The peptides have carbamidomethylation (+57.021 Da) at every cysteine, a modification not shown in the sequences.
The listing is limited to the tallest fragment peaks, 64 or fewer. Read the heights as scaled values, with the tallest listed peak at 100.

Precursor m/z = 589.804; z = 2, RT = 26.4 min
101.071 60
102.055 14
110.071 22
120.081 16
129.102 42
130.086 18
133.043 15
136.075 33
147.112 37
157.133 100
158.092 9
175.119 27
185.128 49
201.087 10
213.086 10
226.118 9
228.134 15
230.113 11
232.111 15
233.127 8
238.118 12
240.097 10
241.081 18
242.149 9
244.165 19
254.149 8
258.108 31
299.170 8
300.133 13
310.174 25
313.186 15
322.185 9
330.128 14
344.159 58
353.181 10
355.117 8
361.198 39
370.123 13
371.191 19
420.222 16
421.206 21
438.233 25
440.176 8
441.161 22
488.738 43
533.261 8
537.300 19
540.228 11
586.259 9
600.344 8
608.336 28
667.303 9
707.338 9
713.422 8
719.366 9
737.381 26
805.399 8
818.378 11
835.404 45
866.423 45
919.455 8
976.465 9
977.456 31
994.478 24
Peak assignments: 147.112 y1 +K; 310.174 y2 +Y; 438.233 y3 +Q; 537.300 y4 +V; 608.336 y5 +A; 737.381 y6 +E; 866.423 y7 +E; 994.478 y8 +Q; 185.128 b2 +AL; 313.186 b3 +Q; 129.102 y1-H2O; 130.086 y1-NH3; 420.222 y3-H2O; 421.206 y3-NH3; 719.366 y6-H2O; 976.465 y8-H2O; 977.456 y8-NH3; 488.738 y8-H2O++; 157.133 a2; 201.087 int EA; 228.134 int VQ; 230.113 int QE-CO; 240.097 int QE-H2O; 242.149 int LQ; 258.108 int QE; 299.170 int AVQ; 330.128 int EEA; 353.181 int LQE-H2O; 371.191 int LQE; 101.071 Imm-Q; 102.055 Imm-E; 136.075 Imm-Y
Likeliest peptide: ALQEEAVQYK
Estimated probability: 0.99
PTMs: none
Bonds covered: 8 of 9
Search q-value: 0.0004
Residues whose order the peaks leave open: A1-L2

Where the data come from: The specimen is from Actinia fragacea. The sample: material: nematocysts; extract: SDT buffer protein extract, trypsin digest. The proteins underwent trypsin digestion. Source instrument: Q Exactive HF.